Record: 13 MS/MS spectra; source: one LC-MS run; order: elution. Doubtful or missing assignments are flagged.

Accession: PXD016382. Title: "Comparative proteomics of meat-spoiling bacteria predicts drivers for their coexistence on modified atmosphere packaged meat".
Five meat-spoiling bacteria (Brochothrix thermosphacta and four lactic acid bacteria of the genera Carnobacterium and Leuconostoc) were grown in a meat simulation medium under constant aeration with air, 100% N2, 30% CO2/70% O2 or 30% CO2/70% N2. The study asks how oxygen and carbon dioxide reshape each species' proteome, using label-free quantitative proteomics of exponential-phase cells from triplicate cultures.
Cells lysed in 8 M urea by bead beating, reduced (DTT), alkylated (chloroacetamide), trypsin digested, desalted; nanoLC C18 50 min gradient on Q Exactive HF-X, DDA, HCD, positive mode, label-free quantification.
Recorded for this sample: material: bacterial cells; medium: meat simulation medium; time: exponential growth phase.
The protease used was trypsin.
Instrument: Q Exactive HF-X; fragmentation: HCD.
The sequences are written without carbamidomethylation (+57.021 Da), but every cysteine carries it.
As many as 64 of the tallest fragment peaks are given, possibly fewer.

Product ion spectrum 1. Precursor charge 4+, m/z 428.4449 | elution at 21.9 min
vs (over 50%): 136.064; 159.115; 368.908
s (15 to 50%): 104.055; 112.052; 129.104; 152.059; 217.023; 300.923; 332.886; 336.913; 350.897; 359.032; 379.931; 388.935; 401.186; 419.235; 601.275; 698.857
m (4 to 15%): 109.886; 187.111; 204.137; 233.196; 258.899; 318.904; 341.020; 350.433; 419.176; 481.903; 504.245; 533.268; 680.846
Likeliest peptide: not identified

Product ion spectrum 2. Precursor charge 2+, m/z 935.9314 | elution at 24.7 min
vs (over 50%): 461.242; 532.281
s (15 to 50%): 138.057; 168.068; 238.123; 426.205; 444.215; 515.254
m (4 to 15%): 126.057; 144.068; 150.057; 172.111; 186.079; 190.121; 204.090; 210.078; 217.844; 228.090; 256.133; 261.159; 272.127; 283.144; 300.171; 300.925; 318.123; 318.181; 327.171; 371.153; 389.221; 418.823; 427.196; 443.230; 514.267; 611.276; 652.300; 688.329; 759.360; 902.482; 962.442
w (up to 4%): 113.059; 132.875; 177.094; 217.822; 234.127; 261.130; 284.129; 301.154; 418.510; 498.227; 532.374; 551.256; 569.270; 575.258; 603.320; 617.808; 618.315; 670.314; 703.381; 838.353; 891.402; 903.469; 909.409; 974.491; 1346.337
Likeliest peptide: not identified

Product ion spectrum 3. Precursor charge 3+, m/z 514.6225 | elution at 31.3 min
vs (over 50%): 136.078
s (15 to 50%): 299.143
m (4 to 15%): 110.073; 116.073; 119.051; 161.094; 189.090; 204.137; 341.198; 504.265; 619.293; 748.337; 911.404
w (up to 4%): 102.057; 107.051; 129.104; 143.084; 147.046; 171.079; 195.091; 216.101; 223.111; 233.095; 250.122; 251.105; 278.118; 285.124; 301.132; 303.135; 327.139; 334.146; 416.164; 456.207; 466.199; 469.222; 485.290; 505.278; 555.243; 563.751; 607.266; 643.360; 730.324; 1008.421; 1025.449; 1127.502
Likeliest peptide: no peptide assigned

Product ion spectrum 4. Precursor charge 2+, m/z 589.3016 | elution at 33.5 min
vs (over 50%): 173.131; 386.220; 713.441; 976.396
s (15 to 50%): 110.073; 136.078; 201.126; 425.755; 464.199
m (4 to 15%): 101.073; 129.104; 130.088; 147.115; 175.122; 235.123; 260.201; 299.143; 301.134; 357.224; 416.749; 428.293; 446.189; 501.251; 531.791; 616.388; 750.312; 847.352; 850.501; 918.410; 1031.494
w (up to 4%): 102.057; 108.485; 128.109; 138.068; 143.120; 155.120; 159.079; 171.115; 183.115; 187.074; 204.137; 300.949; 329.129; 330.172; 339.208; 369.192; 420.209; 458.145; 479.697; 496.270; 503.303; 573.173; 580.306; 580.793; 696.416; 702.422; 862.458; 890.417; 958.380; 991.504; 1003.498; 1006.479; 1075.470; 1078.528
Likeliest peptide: VSECSNIQLK
Estimated confidence: 60%
Competing matches: VSECSNIQIK - 5%
The I/L forms fit the peaks equally well.
Assignments for the first candidate:
* 147.12 = y1
* 260.20 = y2
* 702.42 = y6
* 862.46 = y7
* 991.50 = y8
* 1078.53 = y9
* 918.41 = b8
* 1031.49 = b9
* 129.10 = y1-H2O
* 130.09 = y1-NH3
* 890.42 = a8
* 1003.50 = a9
* 580.31 = precursor-H2O²⁺
* 580.79 = precursor-NH3²⁺
* 101.07 = imm. Q
* 102.06 = imm. E
Likely interfering peptide: YYHPLQVTR, charge 2, m/z 588.82; its peaks: y1 175.12, b3 464.20, y4 503.30, y5 616.39, y6 713.44, y7 850.50

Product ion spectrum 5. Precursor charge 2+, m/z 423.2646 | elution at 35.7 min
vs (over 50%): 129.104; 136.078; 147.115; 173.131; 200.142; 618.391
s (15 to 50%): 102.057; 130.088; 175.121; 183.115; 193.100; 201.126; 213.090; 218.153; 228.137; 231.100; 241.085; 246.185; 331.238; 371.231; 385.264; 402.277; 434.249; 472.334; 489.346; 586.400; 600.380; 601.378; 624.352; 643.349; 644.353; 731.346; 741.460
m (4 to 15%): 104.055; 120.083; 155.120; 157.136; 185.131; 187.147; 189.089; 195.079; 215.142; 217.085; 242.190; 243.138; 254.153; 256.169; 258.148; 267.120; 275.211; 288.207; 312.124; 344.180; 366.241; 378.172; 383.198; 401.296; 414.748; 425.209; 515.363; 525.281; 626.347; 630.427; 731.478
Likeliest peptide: NLETLKK
Estimated confidence: 75%
Assignments:
* 147.12 = y1
* 275.21 = y2
* 489.35 = y4
* 618.39 = y5
* 731.48 = y6
* 366.24 = y6²⁺
* 228.14 = b2
* 129.10 = y1-H2O
* 130.09 = y1-NH3
* 600.38 = y5-H2O
* 200.14 = a2
* 414.75 = precursor-NH3²⁺
* 102.06 = imm. E

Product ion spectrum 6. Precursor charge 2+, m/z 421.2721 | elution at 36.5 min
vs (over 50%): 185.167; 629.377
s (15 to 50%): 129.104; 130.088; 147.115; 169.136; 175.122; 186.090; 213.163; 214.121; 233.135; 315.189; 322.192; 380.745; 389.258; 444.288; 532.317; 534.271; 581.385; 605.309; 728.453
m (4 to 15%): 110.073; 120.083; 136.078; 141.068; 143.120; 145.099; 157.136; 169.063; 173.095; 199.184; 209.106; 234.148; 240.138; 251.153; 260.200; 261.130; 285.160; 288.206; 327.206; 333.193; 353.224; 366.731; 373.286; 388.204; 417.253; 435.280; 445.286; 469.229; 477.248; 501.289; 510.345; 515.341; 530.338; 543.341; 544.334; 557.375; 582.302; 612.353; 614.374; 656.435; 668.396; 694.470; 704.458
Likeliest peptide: IVNNIIR
Estimated confidence: 60%
Assignments:
* 175.12 = y1
* 288.21 = y2
* 515.34 = y4
* 629.38 = y5
* 315.19 = y5²⁺
* 728.45 = y6
* 213.16 = b2
* 327.21 = b3
* 612.35 = y5-NH3
* 185.17 = a2

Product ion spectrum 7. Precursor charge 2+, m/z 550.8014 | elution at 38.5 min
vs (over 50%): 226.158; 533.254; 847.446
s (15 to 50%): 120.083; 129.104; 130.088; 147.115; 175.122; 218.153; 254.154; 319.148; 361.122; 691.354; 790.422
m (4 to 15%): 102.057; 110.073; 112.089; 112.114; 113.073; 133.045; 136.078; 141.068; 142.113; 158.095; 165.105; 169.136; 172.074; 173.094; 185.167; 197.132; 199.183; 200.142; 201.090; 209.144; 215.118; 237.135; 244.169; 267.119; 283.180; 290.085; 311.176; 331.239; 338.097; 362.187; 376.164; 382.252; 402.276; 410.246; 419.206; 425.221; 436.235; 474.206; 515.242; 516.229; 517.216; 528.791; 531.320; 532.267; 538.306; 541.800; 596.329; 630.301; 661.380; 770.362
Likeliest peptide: unknown

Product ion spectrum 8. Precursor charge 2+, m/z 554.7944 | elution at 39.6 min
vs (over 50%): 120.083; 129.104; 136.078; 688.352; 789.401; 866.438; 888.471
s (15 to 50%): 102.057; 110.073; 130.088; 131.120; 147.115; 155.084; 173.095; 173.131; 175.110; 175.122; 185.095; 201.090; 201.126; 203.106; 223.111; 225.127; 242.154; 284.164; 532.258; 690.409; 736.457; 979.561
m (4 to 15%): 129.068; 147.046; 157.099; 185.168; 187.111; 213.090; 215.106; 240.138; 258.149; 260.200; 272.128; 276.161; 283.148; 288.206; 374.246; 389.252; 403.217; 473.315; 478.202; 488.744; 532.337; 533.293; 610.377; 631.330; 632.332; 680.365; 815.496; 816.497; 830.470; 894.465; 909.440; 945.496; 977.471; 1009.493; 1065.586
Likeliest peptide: no confident match

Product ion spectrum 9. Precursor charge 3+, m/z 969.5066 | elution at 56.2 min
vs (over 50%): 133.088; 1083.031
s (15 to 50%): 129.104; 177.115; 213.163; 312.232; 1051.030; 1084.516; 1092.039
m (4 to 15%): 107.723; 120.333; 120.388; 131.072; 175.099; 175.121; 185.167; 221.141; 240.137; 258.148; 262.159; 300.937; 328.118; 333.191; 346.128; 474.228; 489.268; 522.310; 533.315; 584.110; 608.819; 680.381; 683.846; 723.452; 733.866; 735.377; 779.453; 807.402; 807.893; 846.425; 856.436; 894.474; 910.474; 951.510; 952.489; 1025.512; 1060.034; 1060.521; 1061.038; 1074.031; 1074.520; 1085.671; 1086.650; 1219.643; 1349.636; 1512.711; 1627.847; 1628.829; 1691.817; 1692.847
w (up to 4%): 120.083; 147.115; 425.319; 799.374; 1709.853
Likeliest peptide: no confident match

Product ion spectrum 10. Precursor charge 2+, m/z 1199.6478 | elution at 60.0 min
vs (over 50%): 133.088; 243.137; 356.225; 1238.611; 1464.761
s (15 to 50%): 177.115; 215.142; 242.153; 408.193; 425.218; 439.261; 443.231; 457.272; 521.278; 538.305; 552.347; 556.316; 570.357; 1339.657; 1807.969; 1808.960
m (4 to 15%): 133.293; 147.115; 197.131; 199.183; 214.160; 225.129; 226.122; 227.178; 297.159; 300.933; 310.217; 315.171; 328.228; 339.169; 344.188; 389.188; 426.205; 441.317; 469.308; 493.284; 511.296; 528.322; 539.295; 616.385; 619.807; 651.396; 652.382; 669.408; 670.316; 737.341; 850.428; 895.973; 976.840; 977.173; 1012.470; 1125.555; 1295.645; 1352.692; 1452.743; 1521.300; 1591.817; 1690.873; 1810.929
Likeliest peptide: no peptide assigned

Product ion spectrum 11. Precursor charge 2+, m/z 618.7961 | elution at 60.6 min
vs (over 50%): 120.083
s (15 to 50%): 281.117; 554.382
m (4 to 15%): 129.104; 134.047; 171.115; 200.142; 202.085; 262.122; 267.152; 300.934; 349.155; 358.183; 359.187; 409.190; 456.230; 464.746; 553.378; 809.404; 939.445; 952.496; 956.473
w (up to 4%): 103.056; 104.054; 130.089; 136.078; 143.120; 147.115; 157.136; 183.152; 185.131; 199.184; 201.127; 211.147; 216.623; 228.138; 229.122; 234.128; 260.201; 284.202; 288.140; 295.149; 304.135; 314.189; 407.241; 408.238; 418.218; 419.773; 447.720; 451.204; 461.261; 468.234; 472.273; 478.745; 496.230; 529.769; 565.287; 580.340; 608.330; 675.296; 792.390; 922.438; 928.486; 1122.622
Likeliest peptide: AKNFFSNFFD
Estimated confidence: 85%
Mods: none
Explained intensity: 55%
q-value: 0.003
Assignments:
* 134.05 = y1
* 281.12 = y2
* 200.14 = b2
* 314.19 = b3
* 461.26 = b4
* 608.33 = b5
* 809.40 = b7
* 956.47 = b8
* 478.75 = b8²⁺
* 939.45 = b8-NH3
* 928.49 = a8
* 202.09 = internal SN
* 234.13 = internal NF-CO
* 262.12 = internal NF
* 267.15 = internal FF-CO
* 295.15 = internal FF
* 349.16 = internal FSN
* 409.19 = internal NFF
* 120.08 = imm. F

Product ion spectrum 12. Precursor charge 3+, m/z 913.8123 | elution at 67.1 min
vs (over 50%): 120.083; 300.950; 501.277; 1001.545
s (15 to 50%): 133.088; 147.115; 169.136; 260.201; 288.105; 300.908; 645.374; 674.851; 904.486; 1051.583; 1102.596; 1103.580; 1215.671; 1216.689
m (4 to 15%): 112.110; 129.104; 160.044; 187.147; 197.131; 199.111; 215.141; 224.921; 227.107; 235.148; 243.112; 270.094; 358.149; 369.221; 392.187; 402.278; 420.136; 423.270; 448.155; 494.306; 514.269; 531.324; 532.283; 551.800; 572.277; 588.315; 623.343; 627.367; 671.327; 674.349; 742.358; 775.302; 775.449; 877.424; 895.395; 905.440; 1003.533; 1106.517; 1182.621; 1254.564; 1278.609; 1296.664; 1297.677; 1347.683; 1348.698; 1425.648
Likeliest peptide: ATPVYIDTTSNDFVLTPEMIEAAIK
Estimated confidence: 99%
Mods: none
Explained intensity: 57%
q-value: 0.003
Assignments:
* 147.12 = y1
* 260.20 = y2
* 402.28 = y4
* 531.32 = y5
* 775.45 = y7
* 904.49 = y8
* 1001.55 = y9
* 501.28 = y9²⁺
* 1102.60 = y10
* 551.80 = y10²⁺
* 1215.67 = y11
* 369.22 = b4
* 532.28 = b5
* 645.37 = b6
* 1278.61 = b12
* 129.10 = y1-H2O
* 514.27 = b5-H2O
* 627.37 = b6-H2O
* 169.14 = internal PV-CO
* 187.15 = internal LT-CO
* 197.13 = internal PV
* 199.11 = internal TP
* 215.14 = internal LT
* 227.11 = internal PE
* 358.15 = internal PEM
* 392.19 = internal YID
* 588.32 = internal PVYID
* 120.08 = imm. F

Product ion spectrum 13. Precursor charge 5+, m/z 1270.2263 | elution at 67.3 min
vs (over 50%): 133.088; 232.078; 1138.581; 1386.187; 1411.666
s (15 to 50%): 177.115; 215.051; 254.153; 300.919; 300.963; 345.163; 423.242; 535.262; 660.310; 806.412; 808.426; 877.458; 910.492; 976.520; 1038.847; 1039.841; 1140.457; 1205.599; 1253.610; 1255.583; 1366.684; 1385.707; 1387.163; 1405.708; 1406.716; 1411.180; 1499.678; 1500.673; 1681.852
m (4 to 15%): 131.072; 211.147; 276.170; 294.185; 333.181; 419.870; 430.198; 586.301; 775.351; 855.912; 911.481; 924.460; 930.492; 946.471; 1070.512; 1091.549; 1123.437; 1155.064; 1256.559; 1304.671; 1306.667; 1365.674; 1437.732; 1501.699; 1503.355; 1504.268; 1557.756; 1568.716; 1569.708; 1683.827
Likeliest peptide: no reliable match